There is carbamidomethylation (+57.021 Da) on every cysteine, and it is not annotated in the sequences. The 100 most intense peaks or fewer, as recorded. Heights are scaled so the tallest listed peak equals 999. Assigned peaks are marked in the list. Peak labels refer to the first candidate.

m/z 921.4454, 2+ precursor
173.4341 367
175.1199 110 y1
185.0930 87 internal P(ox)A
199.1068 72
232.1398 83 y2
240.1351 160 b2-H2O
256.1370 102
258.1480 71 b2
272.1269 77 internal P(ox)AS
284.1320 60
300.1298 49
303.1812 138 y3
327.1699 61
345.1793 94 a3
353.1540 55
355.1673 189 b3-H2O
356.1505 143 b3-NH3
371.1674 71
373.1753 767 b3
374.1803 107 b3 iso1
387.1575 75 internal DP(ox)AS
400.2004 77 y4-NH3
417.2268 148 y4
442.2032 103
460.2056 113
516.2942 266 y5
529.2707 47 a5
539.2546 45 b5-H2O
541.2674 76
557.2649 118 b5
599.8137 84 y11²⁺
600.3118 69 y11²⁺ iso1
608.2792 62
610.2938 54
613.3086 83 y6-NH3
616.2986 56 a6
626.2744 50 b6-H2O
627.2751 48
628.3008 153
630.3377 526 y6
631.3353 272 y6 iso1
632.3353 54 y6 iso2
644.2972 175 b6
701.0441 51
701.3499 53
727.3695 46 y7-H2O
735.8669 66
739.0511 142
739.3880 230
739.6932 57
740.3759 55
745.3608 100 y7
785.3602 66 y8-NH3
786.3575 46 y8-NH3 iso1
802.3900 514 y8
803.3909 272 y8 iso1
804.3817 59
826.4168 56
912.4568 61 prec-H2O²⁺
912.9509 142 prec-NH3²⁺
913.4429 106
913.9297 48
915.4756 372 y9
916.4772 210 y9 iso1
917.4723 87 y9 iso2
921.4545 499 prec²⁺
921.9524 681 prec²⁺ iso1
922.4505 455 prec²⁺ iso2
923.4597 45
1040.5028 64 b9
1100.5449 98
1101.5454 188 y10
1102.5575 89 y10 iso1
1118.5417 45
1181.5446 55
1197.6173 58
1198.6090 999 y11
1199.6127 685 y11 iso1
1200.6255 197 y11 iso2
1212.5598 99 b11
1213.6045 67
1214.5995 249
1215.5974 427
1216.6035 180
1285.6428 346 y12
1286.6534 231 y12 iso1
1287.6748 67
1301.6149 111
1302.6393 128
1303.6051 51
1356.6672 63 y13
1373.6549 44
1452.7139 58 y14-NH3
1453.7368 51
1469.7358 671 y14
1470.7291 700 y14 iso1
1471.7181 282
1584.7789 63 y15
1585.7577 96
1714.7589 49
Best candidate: KEDP(ox)ASPWLGDNVNAGR (more likely than not, 75%); anything else (less likely, 25%)
Observed mass: 1840.876 Da

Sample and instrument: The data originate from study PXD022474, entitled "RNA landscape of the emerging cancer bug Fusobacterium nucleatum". In terms of species, the sample is from Fusobacterium nucleatum subsp. nucleatum ATCC 23726. Sample conditions: strain: ATCC 23726. Protease for the digest: trypsin. MS/MS on Orbitrap Fusion, fragmentation by HCD.